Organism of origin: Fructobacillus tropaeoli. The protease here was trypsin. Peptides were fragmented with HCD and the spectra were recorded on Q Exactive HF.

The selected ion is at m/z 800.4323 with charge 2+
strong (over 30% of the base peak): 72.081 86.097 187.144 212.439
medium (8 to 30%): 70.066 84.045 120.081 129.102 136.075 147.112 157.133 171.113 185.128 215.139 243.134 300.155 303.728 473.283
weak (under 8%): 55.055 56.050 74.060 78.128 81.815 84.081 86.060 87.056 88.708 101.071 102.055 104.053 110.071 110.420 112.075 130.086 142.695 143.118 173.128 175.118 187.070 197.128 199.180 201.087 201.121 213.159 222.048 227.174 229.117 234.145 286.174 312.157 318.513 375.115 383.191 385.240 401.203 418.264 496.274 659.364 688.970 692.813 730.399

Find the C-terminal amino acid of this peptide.
It is arginine (R).

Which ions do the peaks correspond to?
175.118 = y1 +R, 473.283 = y4 +GQL, 659.364 = y5 +W, 730.399 = y6 +A, 215.139 = b2 +TI, 286.174 = b3 +A, 401.203 = b4 +D, 197.128 = b2-H2O, 383.191 = b4-H2O, 496.274 = b5-H2O, 74.060 = a1, 187.144 = a2, 157.133 = int(IA-CO), 185.128 = int(IA), 187.070 = int(AD), 213.159 = int(LV), 229.117 = int(DL), 300.155 = int(IAD), 72.081 = immonium V, 84.045 = immonium E-H2O, 86.097 = immonium L/I, 101.071 = immonium Q, 102.055 = immonium E

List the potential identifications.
{"TIADLVEQAWGQLR": 0.99}